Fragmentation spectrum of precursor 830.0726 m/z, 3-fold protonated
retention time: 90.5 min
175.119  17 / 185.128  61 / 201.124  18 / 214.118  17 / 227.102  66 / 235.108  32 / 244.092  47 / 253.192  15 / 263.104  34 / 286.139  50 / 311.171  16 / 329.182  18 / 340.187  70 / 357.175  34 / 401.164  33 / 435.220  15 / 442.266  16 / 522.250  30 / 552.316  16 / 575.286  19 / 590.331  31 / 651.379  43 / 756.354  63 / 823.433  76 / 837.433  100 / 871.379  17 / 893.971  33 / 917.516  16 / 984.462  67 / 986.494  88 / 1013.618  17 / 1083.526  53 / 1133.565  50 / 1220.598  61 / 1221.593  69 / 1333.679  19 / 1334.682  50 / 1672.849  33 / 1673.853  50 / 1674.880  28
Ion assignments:
175.119 y1 +R
552.316 y4 +ITY
651.379 y5 +V
823.433 y7 +GD
986.494 y8 +Y
1133.565 y9 +F
263.104 b2 +DF
575.286 b5 +VNV
235.108 a2
Shortlist: {"DFVNVVSISGSSYFYGDVITYR": "90%"}
PTMs: none
Calculated mass: 2487.1958 Da
Mass error: +0.1 ppm
Matched intensity: 24%
From protein: Sushi, von Willebrand factor type A, EGF and pentraxin domain-containing protein 1 (DPMN_082738, A0A9D3Y9T2)
Organism: Dreissena polymorpha
Measured neutral mass: 2487.196 Da
Residues the ladder does not order: D1-F2, V3-V5, V6-Y13, G16-D17, I19-Y21
Further peaks fit a co-eluting peptide: LADGLDDLPEILHVLDSFSSSNK/3 at m/z 829.09, with b2 185.128, b4 357.175, y4 435.220, y5 522.250, y7 756.354, y8 871.379, y9 984.462, y11 1220.598, y12 1333.679, y15 1672.849

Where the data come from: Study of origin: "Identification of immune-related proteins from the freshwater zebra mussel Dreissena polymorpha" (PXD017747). Species of origin: Dreissena polymorpha. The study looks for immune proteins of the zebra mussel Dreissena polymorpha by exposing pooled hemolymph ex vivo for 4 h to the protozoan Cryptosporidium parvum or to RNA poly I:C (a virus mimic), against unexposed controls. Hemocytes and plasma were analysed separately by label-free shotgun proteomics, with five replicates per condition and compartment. The proteins were cleaved with trypsin. The instrument used was Q Exactive HF.